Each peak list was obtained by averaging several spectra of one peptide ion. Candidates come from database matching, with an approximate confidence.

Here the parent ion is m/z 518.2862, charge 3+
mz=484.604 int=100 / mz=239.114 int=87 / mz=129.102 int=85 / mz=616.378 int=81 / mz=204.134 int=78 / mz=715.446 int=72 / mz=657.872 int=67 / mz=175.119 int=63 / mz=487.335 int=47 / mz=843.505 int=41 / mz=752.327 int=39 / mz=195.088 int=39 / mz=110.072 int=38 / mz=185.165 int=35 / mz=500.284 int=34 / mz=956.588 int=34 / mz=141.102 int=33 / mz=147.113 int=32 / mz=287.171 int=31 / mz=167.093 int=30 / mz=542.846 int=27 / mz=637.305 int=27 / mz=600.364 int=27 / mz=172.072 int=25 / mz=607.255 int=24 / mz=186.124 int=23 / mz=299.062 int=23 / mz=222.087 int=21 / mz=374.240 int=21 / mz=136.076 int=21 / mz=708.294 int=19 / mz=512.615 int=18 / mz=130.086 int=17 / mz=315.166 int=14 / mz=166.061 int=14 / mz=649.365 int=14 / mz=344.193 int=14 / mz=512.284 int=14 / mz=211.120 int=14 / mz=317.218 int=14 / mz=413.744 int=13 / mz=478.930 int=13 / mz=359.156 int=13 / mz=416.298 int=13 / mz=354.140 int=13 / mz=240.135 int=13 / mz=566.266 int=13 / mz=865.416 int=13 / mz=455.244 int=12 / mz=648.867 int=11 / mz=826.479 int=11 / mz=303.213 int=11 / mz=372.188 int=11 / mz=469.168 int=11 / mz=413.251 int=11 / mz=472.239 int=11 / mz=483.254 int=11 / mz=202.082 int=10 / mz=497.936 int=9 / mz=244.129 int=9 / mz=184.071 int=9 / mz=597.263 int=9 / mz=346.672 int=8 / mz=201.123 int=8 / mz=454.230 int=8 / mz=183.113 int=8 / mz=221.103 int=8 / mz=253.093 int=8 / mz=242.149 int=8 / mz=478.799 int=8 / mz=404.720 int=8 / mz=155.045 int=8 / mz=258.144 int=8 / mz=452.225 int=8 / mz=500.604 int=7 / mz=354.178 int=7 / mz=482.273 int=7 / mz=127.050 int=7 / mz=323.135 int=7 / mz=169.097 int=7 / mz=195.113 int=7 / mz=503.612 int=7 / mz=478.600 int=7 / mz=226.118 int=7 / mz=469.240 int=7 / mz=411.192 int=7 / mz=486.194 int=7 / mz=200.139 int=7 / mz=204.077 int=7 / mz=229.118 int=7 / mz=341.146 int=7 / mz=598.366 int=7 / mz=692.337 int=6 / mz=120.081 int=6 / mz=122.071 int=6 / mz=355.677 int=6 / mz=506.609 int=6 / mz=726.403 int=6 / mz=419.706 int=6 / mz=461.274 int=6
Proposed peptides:
  THDN[Deamidated]KLQVEAIKR - 99%
Monoisotopic mass: 1551.8369 Da; Explained intensity: 50%; Protein: Aspartate carbamoyltransferase regulatory chain (pyrI, P0A7F3); Protein positions: 2-14
Annotated peaks:
H immonium: 110.072
y_1+: 175.119
y_3-NH3++: 200.139
internal VE-CO: 201.123
a_2+: 211.120
b_2-H2O+: 221.103
internal VE: 229.118
b_2+: 239.114
internal LQ: 242.149
internal N[Deamidated]K: 244.129
internal HD: 253.093
y_2+: 303.213
b_6-H2O++: 346.672
b_3+: 354.140
b_6++: 355.677
internal DN[Deamidated]K: 359.156
b_7-NH3++: 411.192
y_7-H2O++: 413.251
y_7-NH3++: 413.744
y_3+: 416.298
b_7++: 419.706
b_4+: 469.168
b_8++: 469.240
internal DN[Deamidated]KL: 472.239
y_8++: 478.799
y_12+++: 484.604
y_4+: 487.335
precursor-H2O+++: 512.284
precursor-NH3+++: 512.615
y_9++: 542.846
b_5+: 597.263
y_5-H2O+: 598.366
y_10++: 600.364
y_5+: 616.378
y_11-H2O++: 648.867
y_11-NH3++: 649.365
y_11++: 657.872
b_6-H2O+: 692.337
y_6+: 715.446
y_12++: 726.403
y_7-NH3+: 826.479
y_7+: 843.505
y_8+: 956.588

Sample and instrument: The biological source of the sample is Escherichia coli. Fragmentation was carried out by HCD.